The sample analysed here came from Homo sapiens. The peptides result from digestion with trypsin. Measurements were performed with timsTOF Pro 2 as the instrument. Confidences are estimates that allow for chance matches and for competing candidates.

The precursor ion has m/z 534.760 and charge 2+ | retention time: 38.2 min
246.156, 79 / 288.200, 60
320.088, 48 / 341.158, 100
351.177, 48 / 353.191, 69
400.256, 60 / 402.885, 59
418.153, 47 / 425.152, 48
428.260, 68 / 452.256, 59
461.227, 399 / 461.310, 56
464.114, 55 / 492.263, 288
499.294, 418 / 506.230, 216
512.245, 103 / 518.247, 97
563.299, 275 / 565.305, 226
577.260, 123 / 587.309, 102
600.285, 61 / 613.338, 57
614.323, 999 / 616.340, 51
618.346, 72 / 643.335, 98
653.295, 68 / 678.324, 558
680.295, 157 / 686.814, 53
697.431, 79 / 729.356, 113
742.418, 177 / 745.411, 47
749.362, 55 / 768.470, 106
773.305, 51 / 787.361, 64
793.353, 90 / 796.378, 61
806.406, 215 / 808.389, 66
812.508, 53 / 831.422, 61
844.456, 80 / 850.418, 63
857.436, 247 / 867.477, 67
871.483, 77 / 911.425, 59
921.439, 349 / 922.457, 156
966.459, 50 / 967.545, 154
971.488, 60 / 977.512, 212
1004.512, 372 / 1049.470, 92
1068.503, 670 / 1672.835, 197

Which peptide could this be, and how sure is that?
FDKDAM(ox)VAR
ID confidence: 0.99
Lower-ranked matches: none in contention

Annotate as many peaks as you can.
246.156: y2 +AR
492.263: y4 +M(ox)V
563.299: y5 +A
678.324: y6 +D
806.406: y7 +K
921.439: y8 +D
461.227: y8++
506.230: b4
577.260: b5 +A
428.260: y4-CH4SO
614.323: y6-CH4SO
742.418: y7-CH4SO

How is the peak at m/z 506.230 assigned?
That's b4 at m/z 506.230, in other words the first 4 residues (FDKD), charge 1+.